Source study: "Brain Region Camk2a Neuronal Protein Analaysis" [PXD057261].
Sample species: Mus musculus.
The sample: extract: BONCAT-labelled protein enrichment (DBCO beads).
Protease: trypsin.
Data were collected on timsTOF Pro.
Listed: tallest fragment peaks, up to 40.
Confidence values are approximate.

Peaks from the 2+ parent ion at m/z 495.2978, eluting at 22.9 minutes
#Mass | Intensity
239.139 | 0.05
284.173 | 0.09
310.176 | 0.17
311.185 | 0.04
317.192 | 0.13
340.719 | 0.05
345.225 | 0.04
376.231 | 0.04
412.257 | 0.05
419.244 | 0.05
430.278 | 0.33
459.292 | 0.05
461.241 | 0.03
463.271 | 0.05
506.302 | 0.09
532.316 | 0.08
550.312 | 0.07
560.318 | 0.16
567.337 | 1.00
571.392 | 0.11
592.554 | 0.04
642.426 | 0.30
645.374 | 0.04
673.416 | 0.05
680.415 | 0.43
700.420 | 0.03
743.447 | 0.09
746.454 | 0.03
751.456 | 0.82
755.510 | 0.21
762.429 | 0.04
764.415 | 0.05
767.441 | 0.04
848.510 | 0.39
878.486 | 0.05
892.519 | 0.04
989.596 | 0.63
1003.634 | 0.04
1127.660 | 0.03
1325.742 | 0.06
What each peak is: 239.139 b2, 284.173 y5²⁺, 310.176 b3, 317.192 y3, 340.719 y6²⁺, 376.231 y7²⁺, 430.278 y4, 550.312 y5-NH3, 560.318 b5, 567.337 y5, 680.415 y6, 751.456 y7, 848.510 y8
Possible sequences: {"[Formyl]-LPALHIAAR": 0.85}
PTMs: formylation on the N-terminus
Theoretical neutral mass: 988.5818 Da
Mass error: -0.8 ppm
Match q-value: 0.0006
Neutral mass: 988.581 Da
Residues the ladder does not order: A7-R9